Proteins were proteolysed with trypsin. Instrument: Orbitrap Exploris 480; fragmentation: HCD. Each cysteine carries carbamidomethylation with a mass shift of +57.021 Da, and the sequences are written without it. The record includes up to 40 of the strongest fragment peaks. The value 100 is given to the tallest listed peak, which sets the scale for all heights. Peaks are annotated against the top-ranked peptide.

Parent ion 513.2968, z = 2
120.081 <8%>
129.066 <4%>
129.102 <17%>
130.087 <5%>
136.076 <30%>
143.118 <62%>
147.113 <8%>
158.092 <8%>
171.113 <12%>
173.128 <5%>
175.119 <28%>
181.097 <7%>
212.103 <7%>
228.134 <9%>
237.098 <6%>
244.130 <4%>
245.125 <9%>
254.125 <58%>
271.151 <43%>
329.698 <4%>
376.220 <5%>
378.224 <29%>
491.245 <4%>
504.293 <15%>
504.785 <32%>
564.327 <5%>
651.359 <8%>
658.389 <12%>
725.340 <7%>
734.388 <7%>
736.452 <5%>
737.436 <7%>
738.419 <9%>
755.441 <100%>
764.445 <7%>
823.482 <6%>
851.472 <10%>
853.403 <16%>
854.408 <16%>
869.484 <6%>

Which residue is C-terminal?
That is arginine (R).

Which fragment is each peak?
158.09 -> y1-NH3, 175.12 -> y1, 245.13 -> y2-NH3, 254.13 -> b2-NH3, 271.15 -> b2, 329.70 -> y6(2+), 378.22 -> y7(2+), 504.29 -> precursor-H2O(2+), 504.79 -> precursor-NH3(2+), 564.33 -> b5, 651.36 -> b6, 658.39 -> y6, 736.45 -> a7, 737.44 -> y7-H2O, 738.42 -> y7-NH3, 755.44 -> y7, 764.45 -> b7, 823.48 -> a8, 851.47 -> b8

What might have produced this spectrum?
1) NRPPVSLSR - 99%